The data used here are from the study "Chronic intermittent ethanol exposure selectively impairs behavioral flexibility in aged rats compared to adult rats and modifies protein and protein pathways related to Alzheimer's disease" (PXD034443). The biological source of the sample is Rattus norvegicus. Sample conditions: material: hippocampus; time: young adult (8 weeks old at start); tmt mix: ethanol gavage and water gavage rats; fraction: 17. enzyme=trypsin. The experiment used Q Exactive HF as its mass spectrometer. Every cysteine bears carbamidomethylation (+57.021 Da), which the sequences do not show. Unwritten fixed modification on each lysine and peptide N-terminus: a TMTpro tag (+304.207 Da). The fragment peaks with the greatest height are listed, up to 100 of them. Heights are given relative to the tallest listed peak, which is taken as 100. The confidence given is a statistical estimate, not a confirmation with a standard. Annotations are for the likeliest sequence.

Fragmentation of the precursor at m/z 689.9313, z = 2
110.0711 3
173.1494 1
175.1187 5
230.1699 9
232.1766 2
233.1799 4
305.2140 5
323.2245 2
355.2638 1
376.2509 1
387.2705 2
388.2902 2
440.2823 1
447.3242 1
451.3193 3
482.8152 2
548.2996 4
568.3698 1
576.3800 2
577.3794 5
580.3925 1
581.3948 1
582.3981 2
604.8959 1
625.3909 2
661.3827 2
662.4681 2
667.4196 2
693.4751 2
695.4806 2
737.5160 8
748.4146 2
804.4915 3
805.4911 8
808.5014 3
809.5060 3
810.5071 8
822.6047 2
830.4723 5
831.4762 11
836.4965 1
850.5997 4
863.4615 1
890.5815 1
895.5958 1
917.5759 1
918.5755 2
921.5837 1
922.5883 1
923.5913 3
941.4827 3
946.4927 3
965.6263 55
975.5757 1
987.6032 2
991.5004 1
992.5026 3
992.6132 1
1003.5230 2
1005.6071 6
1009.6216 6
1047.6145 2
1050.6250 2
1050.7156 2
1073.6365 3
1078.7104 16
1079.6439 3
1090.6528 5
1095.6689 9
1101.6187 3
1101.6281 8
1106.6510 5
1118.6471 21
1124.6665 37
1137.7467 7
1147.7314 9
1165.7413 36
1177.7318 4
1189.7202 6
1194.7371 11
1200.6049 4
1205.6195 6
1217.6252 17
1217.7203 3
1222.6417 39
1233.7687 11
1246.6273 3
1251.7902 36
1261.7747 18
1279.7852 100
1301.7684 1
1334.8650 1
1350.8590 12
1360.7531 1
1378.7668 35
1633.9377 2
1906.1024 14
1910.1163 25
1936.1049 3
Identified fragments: 451.3193 (y1); 548.2996 (b2); 661.3827 (b3); 831.4762 (b5); 305.2140 (whole tag)
ID: NELGLPK
Estimated confidence: 0.45
Other candidates: NEIGLPK 0.45; another sequence or form 0.10
The sequence fits with Ile and with Leu.
Neutral mass: 1377.848 Da